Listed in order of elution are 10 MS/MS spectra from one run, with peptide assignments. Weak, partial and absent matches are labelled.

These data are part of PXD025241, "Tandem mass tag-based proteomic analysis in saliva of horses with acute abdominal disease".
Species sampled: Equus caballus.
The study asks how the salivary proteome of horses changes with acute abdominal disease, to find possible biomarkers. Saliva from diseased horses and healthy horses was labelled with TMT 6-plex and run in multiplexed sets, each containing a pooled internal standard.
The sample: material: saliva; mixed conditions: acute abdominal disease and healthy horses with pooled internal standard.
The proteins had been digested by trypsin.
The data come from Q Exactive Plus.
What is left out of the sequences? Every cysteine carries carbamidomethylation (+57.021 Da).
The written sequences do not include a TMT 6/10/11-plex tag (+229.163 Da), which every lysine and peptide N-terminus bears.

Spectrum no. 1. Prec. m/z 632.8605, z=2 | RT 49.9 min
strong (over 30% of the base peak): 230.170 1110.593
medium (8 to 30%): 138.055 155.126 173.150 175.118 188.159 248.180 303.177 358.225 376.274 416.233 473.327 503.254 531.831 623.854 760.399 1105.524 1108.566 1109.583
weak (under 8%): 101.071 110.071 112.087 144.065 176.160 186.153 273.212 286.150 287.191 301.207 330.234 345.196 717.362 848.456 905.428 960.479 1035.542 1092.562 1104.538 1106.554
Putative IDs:
1) ESAEAATK [low]
Neutral mass: 1263.706 Da
Fragment assignments: cleaved tag at 230.170, y1 at 376.274, precursor-H2O 2+ at 623.854, b5 at 717.362

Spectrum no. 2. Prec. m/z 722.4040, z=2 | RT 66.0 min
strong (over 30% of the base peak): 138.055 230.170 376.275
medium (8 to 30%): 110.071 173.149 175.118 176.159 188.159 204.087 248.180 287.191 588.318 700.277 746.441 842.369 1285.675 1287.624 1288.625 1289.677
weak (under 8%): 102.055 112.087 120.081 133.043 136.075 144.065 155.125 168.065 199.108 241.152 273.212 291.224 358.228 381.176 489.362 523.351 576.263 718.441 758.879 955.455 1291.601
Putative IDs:
1) GCEHELLK [very high]
Intensity explained: 41%
Backbone bonds with an ion: 5 of 7
Neutral mass: 1442.793 Da
Fragment assignments: imm E at 102.055, imm H at 110.071, imm C(cam) at 133.043, cleaved tag at 230.170, b1 at 287.191, y1 at 376.275, y2 at 489.362, b3 at 576.263, b5 at 842.369, b6 at 955.455

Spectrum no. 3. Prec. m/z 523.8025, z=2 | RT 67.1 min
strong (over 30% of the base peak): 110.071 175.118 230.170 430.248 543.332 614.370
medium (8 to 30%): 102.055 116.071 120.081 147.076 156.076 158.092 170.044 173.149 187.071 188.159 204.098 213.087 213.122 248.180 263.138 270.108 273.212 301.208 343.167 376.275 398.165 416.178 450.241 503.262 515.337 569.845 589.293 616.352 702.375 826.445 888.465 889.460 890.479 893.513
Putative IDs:
1) AAGCLLGR [moderate]
Neutral mass: 1045.590 Da
Fragment assignments: y1-NH3 at 158.092, y1 at 175.118, cleaved tag at 230.170, a1 at 273.212, b1 at 301.208, b4 at 589.293, b5 at 702.375

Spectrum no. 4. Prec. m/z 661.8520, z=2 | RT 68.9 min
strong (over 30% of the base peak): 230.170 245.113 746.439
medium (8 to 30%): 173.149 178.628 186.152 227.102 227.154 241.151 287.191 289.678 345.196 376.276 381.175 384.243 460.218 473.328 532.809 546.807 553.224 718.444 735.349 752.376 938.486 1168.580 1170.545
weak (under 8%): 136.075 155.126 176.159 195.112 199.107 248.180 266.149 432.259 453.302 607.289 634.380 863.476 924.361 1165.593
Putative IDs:
1) DDFQKPD [moderate]
Neutral mass: 1321.689 Da
Fragment assignments: cleaved tag at 230.170, b1 at 345.196, b2 at 460.218, b5 2+ at 546.807, b3 at 607.289, b4 at 735.349, y5 at 863.476

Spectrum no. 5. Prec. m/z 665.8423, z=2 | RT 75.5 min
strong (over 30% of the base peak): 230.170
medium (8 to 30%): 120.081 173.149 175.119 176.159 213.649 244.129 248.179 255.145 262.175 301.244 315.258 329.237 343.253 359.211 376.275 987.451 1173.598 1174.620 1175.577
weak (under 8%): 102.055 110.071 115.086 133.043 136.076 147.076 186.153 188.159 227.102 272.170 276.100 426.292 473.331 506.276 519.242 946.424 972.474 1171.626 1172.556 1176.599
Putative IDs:
1) ECPLCGLPR [high]
Intensity explained: 36%
Backbone bonds with an ion: 5 of 8
Neutral mass: 1329.670 Da
Fragment assignments: imm E at 102.055, imm C(cam) at 133.043, y1 at 175.119, cleaved tag at 230.170, y2-NH3 at 255.145, y2 at 272.170, b1 at 359.211, b2 at 519.242, b6 at 946.424, y8 at 972.474

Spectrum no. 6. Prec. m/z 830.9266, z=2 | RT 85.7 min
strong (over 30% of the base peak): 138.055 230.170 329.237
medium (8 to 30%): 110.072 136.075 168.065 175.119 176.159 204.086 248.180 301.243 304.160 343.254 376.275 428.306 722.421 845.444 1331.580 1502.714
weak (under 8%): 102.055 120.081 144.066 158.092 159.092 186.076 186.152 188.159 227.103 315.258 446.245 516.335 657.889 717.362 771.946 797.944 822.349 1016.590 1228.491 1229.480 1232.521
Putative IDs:
1) VVWCAVGPEEER at M+1 [moderate]
Neutral mass: 1659.839 Da (M+1 peak)
Fragment assignments: imm E at 102.055, y1-NH3 at 158.092, imm W at 159.092, y1 at 175.119, cleaved tag at 230.170, a1 at 301.243, y2 at 304.160, b1 at 329.237, b2 at 428.306, b5 at 845.444, y10 at 1232.521, y11 at 1331.580

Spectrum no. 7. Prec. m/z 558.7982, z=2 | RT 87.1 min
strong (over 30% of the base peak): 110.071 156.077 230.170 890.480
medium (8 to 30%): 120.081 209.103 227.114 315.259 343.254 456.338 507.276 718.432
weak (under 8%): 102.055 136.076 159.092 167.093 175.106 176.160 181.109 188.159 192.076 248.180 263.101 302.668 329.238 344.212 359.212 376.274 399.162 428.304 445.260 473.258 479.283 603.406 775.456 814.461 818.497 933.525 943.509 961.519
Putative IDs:
1) LLFDGDAH [very high]
Intensity explained: 84%
Backbone bonds with an ion: 7 of 7
Source protein: Fc gamma binding protein (FCGBP, A0A3Q2I7S8)
Neutral mass: 1115.582 Da
Fragment assignments: imm H at 110.071, imm F at 120.081, y1 at 156.077, y2-H2O at 209.103, y2 at 227.114, cleaved tag at 230.170, int(FD) at 263.101, a1 at 315.259, b1 at 343.254, y4 at 399.162, b2 at 456.338, b3 at 603.406, b4 at 718.432, b5 at 775.456, b6 at 890.480, a7 at 933.525, b7-H2O at 943.509, b7 at 961.519

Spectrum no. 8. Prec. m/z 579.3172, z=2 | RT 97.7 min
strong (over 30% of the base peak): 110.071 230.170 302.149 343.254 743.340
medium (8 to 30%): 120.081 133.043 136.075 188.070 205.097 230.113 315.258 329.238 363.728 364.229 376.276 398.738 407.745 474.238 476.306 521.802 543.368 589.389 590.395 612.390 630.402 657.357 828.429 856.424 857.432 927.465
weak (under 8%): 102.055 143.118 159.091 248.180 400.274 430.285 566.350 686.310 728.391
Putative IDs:
1) DEPDGLAVL [moderate]
Neutral mass: 1156.620 Da
Fragment assignments: imm E at 102.055, cleaved tag at 230.170, b2 at 474.238, b4 at 686.310, b5 at 743.340, a6 at 828.429, b6 at 856.424, b7 at 927.465

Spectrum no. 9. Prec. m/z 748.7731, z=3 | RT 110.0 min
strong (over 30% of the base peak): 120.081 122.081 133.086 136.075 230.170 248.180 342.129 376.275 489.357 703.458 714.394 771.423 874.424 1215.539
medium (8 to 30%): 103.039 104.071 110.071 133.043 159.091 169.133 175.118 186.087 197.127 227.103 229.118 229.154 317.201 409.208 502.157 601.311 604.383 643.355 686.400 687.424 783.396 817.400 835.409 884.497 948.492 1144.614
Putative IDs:
1) CTASVSLPVIGQVVDLK [high]
Intensity explained: 24%
Backbone bonds with an ion: 7 of 16
Neutral mass: 2243.297 Da
Fragment assignments: imm C(cam) at 133.043, cleaved tag at 230.170, y1 at 376.275, y2 at 489.357, y3 at 604.383, y4 at 703.458, b6-H2O at 817.400, b6 at 835.409, b7 at 948.492, b9 at 1144.614

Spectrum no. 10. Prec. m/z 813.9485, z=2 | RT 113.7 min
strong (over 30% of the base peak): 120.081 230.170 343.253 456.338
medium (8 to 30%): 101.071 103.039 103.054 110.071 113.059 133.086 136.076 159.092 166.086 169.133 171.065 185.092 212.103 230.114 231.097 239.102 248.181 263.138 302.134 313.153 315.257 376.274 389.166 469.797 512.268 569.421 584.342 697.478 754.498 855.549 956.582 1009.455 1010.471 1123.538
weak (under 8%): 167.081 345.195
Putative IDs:
1) LIIQGTTQTEFF [very high]
Intensity explained: 54%
Backbone bonds with an ion: 8 of 11
Source protein: Polymeric immunoglobulin receptor (PIGR, A0A9L0T780)
Neutral mass: 1625.882 Da
Fragment assignments: imm Q at 101.071, imm F at 120.081, y1 at 166.086, int(TQ-H2O) at 212.103, int(TQ) at 230.114, cleaved tag at 230.170, int(TE) at 231.097, y2 at 313.153, a1 at 315.257, b1 at 343.253, b2 at 456.338, b3 at 569.421, b4 at 697.478, b5 at 754.498, b6 at 855.549